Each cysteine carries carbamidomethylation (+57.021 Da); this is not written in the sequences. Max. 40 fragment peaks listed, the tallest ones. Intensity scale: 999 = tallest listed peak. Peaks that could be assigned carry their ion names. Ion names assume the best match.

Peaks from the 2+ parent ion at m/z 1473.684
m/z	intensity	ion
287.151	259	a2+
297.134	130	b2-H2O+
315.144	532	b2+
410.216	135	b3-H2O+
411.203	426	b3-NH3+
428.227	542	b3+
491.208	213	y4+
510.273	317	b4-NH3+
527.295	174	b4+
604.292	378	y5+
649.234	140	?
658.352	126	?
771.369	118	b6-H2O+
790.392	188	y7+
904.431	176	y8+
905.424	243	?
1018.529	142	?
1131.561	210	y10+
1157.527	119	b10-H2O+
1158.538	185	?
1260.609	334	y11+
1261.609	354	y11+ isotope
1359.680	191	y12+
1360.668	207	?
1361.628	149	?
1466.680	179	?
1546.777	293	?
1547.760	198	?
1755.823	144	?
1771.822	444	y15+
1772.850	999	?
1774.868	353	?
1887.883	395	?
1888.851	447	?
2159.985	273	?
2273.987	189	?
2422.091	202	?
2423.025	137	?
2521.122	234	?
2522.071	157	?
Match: QWIVFDGDVDPEWVENLNSVLDDNK [0.90]
Modifications: none
Chemical formula: C132H192N32O45
Monoisotopic mass: 2945.3719 Da
Intensity explained: 49%
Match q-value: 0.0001
Precursor neutral mass: 2945.353 Da
Order not fixed by the main ion series: Q1-W2, F5-D10, P11-W13, N16-L17, S19-V20, D22-K25

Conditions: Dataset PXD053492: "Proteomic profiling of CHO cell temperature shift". This one is from Cricetulus griseus. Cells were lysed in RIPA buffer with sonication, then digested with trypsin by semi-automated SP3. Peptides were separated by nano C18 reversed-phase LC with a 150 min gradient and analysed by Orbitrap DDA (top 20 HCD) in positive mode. Conditions of this sample: strain: CHO-K1 (monoclonal antibody producing); material: cells; medium: SFM-II; treatment: temperature shift to 31 °C. The sample was digested using trypsin. Run on Orbitrap Eclipse, fragmented with HCD.